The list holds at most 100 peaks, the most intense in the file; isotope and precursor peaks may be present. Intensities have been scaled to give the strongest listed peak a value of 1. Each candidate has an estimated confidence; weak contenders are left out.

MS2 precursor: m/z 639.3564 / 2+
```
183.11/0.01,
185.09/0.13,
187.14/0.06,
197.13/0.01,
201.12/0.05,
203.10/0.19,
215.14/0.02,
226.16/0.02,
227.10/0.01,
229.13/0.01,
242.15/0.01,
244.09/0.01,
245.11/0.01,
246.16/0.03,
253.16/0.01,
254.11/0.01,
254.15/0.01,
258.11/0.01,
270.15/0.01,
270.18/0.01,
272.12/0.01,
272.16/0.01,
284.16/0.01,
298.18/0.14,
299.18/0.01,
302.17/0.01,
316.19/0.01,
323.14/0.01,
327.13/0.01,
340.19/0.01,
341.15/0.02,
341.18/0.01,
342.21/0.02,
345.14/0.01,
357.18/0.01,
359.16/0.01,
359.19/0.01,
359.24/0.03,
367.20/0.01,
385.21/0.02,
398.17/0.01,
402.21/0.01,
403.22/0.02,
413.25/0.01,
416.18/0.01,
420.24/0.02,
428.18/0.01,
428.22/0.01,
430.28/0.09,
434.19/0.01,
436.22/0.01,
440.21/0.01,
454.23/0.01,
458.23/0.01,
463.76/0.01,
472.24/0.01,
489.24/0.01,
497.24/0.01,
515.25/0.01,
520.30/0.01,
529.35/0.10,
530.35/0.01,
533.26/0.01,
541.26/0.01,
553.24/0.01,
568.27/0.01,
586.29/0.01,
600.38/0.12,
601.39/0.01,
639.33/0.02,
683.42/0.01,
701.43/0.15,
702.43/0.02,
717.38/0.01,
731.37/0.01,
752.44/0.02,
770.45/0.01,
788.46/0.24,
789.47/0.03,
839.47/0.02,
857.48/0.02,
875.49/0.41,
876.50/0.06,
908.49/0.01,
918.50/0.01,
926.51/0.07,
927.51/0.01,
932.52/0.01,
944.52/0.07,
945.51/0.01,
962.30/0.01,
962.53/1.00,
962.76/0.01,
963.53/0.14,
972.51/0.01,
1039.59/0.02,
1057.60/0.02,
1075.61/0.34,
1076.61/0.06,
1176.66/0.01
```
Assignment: TTISSSTAVALAR
Assignment confidence: 0.99
Monoisotopic mass: 1276.6987 Da
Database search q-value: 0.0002
Protein match: arsenite-transporting ATPase (CT0348, Q8KFH8)
Precursor neutral mass: 1276.698 Da
Order not fixed by the main ion series: A12-R13
Annotation: 183.11: IS-H2O internal, 185.09: b2-H2O, 187.14: TI-CO internal, 197.13: TI-H2O internal, 201.12: IS internal, 203.10: b2, 215.14: TI internal, 229.13: y2-NH3, 242.15: AVA internal, 246.16: y2, 254.15: TAV-H2O internal, 272.16: TAV internal, 284.16: TIS-H2O internal, 298.18: b3-H2O, 299.18: b3-H2O iso1, 302.17: TIS internal, 316.19: b3, 342.21: y3-NH3, 359.19: STAV internal, 359.24: y3, 385.21: b4-H2O, 403.22: b4, 413.25: y4-NH3, 430.28: y4, 472.24: b5-H2O, 529.35: y5, 530.35: y5 iso1, 600.38: y6, 601.39: y6 iso1, 683.42: y7-H2O, 701.43: y7, 702.43: y7 iso1, 770.45: y8-H2O, 788.46: y8, 789.47: y8 iso1, 857.48: y9-H2O, 875.49: y9, 876.50: y9 iso1, 944.52: y10-H2O, 945.51: y10-H2O iso1, 962.53: y10, 963.53: y10 iso1, 1057.60: y11-H2O, 1075.61: y11, 1076.61: y11 iso1, 1176.66: y12

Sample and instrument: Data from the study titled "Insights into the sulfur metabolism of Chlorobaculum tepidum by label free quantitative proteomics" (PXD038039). Origin (species): Chlorobaculum tepidum TLS. Sample conditions: material: extracellular sulfur globules; time: 40 hours post incubation. Protein cleavage by trypsin. Fragmentation: HCD.